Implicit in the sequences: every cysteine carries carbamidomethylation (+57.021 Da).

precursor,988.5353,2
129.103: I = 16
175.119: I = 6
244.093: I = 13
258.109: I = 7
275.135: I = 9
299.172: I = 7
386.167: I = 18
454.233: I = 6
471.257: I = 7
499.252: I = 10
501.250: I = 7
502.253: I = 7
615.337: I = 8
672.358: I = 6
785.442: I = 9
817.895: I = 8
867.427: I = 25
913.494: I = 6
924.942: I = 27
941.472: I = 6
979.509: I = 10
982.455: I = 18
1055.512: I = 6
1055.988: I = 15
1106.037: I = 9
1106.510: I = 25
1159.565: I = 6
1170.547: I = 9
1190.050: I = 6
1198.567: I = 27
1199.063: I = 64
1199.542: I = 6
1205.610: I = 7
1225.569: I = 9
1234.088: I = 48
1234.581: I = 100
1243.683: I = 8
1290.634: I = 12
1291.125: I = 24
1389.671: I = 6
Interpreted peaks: 129.103 is y1-H2O, 979.509 is prec-H2O²⁺, 1243.683 is y11, 941.472 is b8, 1389.671 is b12
Call: TLEFLEHAFSVDKQIAK
Probability: 60%
Measured neutral mass: 1975.056 Da

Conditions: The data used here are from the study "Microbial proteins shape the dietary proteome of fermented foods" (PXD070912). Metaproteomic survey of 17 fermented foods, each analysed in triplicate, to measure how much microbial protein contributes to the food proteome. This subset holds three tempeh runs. Conditions of this sample: material: tempeh; extract: SDS lysate, S-Trap tryptic peptides. The digestion used trypsin. Acquisition: HCD on Orbitrap Exploris 480.